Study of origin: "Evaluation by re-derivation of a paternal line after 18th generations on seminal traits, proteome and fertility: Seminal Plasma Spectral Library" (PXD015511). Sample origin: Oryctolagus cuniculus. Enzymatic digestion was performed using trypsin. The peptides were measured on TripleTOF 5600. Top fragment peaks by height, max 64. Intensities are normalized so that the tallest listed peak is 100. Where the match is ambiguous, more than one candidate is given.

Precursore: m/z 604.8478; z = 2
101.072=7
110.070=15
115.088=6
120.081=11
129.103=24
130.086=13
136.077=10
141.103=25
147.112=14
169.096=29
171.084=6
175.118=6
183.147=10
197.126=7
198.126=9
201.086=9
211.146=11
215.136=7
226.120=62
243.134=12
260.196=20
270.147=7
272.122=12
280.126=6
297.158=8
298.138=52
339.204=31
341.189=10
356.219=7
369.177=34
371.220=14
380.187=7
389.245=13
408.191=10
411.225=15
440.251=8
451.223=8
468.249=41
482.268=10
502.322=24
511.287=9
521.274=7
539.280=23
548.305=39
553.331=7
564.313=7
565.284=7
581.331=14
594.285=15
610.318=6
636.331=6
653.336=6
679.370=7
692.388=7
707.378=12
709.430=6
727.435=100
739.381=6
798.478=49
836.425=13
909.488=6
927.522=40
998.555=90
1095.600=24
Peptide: IPAEAPQLELK - 0.99
Error: -0.2 ppm
Intensity explained: 71%
Bond coverage: 9 of 10
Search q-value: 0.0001
From protein: BRO1 domain-containing protein BROX (BROX, G1TBI4)
Precursor neutral mass: 1207.681 Da
Residues whose order the peaks leave open: P6-Q7
Assigned peaks:
  147.112 y1
  260.196 y2
  389.245 y3
  502.322 y4
  727.435 y6
  798.478 y7
  927.522 y8
  998.555 y9
  1095.600 y10
  548.305 y10++
  211.146 b2
  411.225 b4
  482.268 b5
  707.378 b7
  129.103 y1-H2O
  130.086 y1-NH3
  709.430 y6-H2O
  909.488 y8-H2O
  183.147 a2
  198.126 int(PQ-CO)
  201.086 int(AE)
  226.120 int(PQ)
  243.134 int(LE)
  297.158 int(APQ)
  298.138 int(PAE)
  339.204 int(PQL)
  356.219 int(LEL)
  369.177 int(PAEA)
  468.249 int(PQLE)
  581.331 int(PQLEL)
  101.072 imm. Q